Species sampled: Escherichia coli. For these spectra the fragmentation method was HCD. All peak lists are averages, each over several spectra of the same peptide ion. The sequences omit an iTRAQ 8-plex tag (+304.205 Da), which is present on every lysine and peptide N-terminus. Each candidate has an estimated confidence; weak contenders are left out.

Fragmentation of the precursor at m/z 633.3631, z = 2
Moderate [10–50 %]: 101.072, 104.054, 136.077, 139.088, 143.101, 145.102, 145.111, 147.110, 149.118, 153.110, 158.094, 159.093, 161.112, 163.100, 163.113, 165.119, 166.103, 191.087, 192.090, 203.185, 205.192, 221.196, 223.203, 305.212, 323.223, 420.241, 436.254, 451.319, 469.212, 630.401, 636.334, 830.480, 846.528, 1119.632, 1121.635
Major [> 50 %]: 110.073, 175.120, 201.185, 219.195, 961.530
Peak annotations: {"175.120": "y1", "630.401": "y6", "830.480": "y8", "436.254": "b1", "636.334": "b3", "158.094": "y1-NH3", "104.054": "M immonium", "305.212": "intact tag"}
Ranking:
- MAEILTGAR, 90%
Modified residues: only the fixed ones; Molecular formula: C47[13C]7H96N15[15N]O16S; Calculated mass: 1264.7116 Da; Share of listed intensity explained: 20%; From protein: Formate hydrogenlyase subunit 5 (hycE, P16431); Species: Escherichia coli; Order not fixed by the main ion series: A2-E3, I4-A8